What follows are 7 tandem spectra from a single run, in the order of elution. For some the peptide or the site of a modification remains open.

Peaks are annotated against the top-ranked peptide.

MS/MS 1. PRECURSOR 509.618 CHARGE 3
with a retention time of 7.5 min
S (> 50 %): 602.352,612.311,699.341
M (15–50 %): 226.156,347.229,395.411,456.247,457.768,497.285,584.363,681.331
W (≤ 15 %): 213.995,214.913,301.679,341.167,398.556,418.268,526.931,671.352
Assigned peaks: 226.156 = int. PK, 301.679 = y5 2+, 341.167 = b7-H2O 2+, 347.229 = y2, 418.268 = y3, 456.247 = int. PSAK[Lactyl], 457.768 = y8 2+, 497.285 = b5, 602.352 = y5, 612.311 = b6, 671.352 = a7, 681.331 = b7-H2O, 699.341 = b7
Best match: RPATADSPKPSAK[Lactyl]K isolated at M+1
Reliability: low
Other candidates: none in contention

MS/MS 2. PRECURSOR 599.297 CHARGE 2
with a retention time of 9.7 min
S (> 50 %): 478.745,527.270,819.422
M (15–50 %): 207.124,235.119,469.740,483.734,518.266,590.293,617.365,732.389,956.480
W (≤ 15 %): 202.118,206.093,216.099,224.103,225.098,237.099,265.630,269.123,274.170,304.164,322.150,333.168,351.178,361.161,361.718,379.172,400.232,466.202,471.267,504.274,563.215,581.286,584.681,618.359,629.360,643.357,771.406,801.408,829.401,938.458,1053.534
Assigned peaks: 207.124 = int. PH-CO, 224.103 = b3-H2O, 225.098 = int. HS, 235.119 = int. PH, 304.164 = y2, 322.150 = int. SPH, 351.178 = a4, 361.161 = b4-H2O, 379.172 = b4, 466.202 = b5, 469.740 = y7-H2O 2+, 478.745 = y7 2+, 504.274 = y3, 518.266 = y8-H2O 2+, 527.270 = y8 2+, 590.293 = p-H2O 2+, 617.365 = y4, 732.389 = y5, 801.408 = y6-H2O, 819.422 = y6, 956.480 = y7, 1053.534 = y8
Best match: GSPHSDLK[Lactyl]ER
Reliability: high
Other candidates: none in contention
Modifications: lactylation on K8 | Elemental formula: C49H80N16O19 | Matched intensity: 84% | Backbone bonds with an ion: 7 of 9

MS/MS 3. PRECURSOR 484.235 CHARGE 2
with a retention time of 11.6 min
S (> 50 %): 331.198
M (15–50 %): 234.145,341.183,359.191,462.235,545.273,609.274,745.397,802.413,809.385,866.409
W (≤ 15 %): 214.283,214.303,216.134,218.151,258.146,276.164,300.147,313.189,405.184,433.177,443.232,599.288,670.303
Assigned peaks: 216.134 = y2-H2O, 234.145 = y2, 258.146 = int. GK[Lactyl], 313.189 = y3-H2O, 331.198 = y3, 341.183 = b3-H2O, 359.191 = b3, 462.235 = y4, 545.273 = y5-CH4SO, 609.274 = y5, 802.413 = y7-CH4SO, 809.385 = y6, 866.409 = y7
Best match: TGK[Lactyl]M[Oxidation]MPSK
Reliability: moderate
Other candidates: TGK[Lactyl]MM[Oxidation]PSK, very low

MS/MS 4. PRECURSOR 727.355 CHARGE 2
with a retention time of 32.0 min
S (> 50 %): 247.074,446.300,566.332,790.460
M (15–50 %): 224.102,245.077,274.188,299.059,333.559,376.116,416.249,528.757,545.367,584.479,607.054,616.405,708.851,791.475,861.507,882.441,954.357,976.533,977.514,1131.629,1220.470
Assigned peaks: 245.077 = int. DE, 247.074 = b2, 376.116 = b3, 446.300 = y3, 545.367 = y4, 616.405 = y5, 790.460 = y7, 861.507 = y8, 976.533 = y9
Best match: MDETDASSAVK[Lactyl]VK isolated at M+1
Reliability: moderate
Other candidates: none in contention

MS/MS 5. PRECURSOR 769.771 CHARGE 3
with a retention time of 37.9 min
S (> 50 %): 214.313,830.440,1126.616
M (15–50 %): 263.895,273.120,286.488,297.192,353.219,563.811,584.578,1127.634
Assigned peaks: 273.120 = b3, 297.192 = int. KPA, 353.219 = int. PAAL, 563.811 = y12 2+, 830.440 = y9, 1126.616 = y12
Best match: TNGLTKPAALAAAPAKPGGAGGSK[Lactyl]K isolated at M+1
Reliability: very low
Other candidates: none in contention

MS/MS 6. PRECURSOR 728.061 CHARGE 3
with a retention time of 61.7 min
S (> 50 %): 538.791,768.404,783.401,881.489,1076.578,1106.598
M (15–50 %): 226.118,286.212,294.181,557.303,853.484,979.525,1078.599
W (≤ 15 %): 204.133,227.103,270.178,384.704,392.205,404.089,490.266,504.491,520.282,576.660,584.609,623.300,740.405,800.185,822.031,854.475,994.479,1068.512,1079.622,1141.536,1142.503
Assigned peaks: 204.133 = y2, 226.118 = int. PQ, 227.103 = int. PE, 294.181 = int. PPV, 384.704 = b6 2+, 392.205 = y8 2+, 490.266 = y10 2+, 520.282 = int. PPVPE, 538.791 = y11 2+, 557.303 = y6, 740.405 = b13-NH3 2+, 768.404 = b6, 783.401 = y8, 881.489 = b7, 979.525 = y10, 1076.578 = y11, 1078.599 = a9, 1106.598 = b9
Best match: RPK[Lactyl]ANELPQPPVPEPANAGK
Reliability: low
Other candidates: none in contention

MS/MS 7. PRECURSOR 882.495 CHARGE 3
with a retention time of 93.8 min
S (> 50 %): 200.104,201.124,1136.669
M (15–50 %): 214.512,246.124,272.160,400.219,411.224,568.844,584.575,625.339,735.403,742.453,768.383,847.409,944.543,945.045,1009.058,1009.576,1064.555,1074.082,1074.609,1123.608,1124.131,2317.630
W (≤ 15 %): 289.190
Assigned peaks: 200.104 = int. AQ, 201.124 = b2, 272.160 = b3, 400.219 = b4, 411.224 = int. EPAI, 568.844 = y11 2+, 945.045 = y18 2+, 1009.576 = y19 2+, 1074.082 = y20 2+, 1123.608 = y21 2+, 1136.669 = y11
Best match: SLAQVEEPAIEN[Deamidated]VKPPGSPVAK[Lactyl]LAK
Reliability: very low
Other candidates: SLAQVEEPAIENVKPPGSPVAK[Lactyl]LAK isolated at M+1, very low

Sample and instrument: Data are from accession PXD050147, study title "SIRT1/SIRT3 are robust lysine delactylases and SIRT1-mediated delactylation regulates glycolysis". Sample species: Homo sapiens. Cleaved with trypsin. Acquired on Q Exactive HF with HCD.